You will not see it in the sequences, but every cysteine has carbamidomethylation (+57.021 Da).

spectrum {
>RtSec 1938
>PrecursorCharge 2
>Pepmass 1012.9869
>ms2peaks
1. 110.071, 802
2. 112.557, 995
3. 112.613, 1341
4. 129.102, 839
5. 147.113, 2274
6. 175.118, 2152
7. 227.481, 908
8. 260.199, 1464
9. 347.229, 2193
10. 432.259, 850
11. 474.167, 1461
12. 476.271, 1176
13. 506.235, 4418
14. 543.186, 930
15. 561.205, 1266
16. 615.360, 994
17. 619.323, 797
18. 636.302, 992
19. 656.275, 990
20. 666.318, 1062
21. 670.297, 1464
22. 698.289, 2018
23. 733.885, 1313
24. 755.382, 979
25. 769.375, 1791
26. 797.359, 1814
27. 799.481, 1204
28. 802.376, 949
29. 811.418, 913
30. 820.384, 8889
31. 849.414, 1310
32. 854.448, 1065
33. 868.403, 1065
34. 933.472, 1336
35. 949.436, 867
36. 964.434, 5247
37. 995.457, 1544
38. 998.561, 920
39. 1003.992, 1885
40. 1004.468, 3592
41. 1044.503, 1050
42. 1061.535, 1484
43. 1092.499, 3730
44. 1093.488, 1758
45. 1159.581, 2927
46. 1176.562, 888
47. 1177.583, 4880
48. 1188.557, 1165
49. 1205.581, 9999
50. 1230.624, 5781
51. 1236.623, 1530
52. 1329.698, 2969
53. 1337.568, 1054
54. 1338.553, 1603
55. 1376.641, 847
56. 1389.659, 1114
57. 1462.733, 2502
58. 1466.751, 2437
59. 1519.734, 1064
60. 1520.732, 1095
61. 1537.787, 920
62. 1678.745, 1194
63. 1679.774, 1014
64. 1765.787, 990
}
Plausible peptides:
1) RYADLTEDQLPSCESLK: 99%
PTMs: only the fixed ones; Formula: C85H137N23O32S; Calculated monoisotopic mass: 2023.9521 Da; Explained intensity: 55%; Bond coverage: 11 of 16; From protein: Phosphoglycerate mutase 1 (PGAM1, Q3SZ62); Position in protein: 141-157; Protein's organism: Bos taurus
Fragment ions:
129.102: y1-18
147.113: y1
260.199: y2
347.229: y3
474.167: int(PSCE)
476.271: y4
506.235: b4
619.323: b5
636.302: y5
802.376: y7-18
820.384: y7
849.414: b7
933.472: y8
964.434: b8
1003.992: p-18^2
1004.468: p-17^2
1044.503: y9-17
1061.535: y9
1092.499: b9
1176.562: y10
1177.583: a10
1188.557: b10-17
1205.581: b10
1389.659: b12
1519.734: y13
1520.732: y13 M+1
1678.745: b14
1765.787: b15

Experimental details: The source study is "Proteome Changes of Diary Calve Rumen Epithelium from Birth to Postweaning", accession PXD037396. The sample was obtained from Bos taurus. The sample: strain: Holstein; material: rumen epithelium. Digestion of the proteins employed trypsin. Spectra were acquired by HCD fragmentation; the instrument was Q Exactive HF.